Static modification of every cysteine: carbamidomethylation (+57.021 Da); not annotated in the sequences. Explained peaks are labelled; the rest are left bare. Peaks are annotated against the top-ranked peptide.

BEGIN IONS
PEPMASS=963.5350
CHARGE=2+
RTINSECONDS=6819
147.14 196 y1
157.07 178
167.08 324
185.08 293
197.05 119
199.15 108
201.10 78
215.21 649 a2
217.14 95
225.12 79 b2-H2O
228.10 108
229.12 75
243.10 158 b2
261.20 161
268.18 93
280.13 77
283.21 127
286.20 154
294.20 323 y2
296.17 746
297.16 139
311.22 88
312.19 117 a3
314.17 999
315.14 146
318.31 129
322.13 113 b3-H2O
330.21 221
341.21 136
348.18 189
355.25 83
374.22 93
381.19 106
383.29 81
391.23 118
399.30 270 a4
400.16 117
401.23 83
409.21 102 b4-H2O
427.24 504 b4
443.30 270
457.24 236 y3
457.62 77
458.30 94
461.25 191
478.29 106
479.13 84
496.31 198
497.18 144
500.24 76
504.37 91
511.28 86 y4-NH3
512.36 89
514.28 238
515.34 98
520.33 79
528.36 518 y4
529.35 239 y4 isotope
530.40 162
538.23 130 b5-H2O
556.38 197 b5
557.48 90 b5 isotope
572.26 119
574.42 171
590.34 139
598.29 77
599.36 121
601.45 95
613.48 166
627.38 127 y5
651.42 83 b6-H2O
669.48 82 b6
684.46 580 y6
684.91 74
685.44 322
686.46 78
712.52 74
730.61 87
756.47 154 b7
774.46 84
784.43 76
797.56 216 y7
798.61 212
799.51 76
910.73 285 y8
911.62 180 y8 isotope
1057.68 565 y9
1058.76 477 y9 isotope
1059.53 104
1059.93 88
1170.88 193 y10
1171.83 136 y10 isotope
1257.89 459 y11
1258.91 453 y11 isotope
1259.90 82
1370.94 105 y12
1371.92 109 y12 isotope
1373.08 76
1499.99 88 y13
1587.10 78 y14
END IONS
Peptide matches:
  ELPSEISIFLLGVAYFK - high, 99%
PTMs: none
Mass error: +0.2 ppm
Backbone bonds with an ion: 15 of 16
Neutral mass: 1925.055 Da
Residues whose order the peaks leave open: E1-L2

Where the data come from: Proteolysis was carried out with trypsin. Frag. method: HCD. Low-resolution MS/MS; allow 0.5 m/z on fragment masses.